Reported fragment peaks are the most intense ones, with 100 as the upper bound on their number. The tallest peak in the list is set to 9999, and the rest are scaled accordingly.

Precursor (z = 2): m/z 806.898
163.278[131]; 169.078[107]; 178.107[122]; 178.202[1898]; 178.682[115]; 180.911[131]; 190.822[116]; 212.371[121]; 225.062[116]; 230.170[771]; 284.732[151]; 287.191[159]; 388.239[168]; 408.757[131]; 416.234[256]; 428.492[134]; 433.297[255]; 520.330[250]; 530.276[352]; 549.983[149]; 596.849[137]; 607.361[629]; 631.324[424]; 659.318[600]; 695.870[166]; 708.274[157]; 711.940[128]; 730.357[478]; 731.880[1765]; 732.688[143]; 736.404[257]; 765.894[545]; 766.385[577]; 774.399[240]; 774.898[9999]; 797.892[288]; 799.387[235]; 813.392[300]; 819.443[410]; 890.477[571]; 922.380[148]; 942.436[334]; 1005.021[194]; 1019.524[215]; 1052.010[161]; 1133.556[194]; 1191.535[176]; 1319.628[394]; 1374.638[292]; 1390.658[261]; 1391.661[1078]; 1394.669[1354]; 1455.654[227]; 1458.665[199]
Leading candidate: (tmt)-GENEAM(ox)ESSGK(tmt)
Confidence in the match: 0.90
PTMs: a TMT 6/10/11-plex tag on the N-terminus, oxidation on M6 and a TMT 6/10/11-plex tag on K11 | Theoretical neutral mass: 1611.7816 Da | Intensity explained: 58% | Protein's organism: Mus musculus | Measured neutral mass: 1611.781 Da
Interpreted peaks:
  433.297 y2
  520.330 y3
  607.361 y4
  736.404 y5
  287.191 b1
  416.234 b2
  530.276 b3
  659.318 b4
  730.357 b5
  819.443 y6-CH4SO
  890.477 y7-CH4SO
  1019.524 y8-CH4SO
  1133.556 y9-CH4SO
  813.392 b6-CH4SO
  942.436 b7-CH4SO
  388.239 a2
  631.324 a4
  774.898 prec-CH4SO^2
  797.892 prec-H2O^2
  230.170 whole tag

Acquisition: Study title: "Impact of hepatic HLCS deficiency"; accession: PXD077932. Sample origin: Mus musculus. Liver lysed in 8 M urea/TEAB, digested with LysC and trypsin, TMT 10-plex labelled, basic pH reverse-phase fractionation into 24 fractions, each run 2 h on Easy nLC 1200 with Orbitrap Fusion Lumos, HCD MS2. Sample details: run type: fraction series; material: liver; genotype: Hlcs floxed; time: 24 h fasted; tmt mix: eGFP-injected control and iCre-injected Hlcs liver knockout; fraction: 4. Protein digestion was performed with trypsin. Fragmentation: HCD; instrument: Orbitrap Fusion Lumos.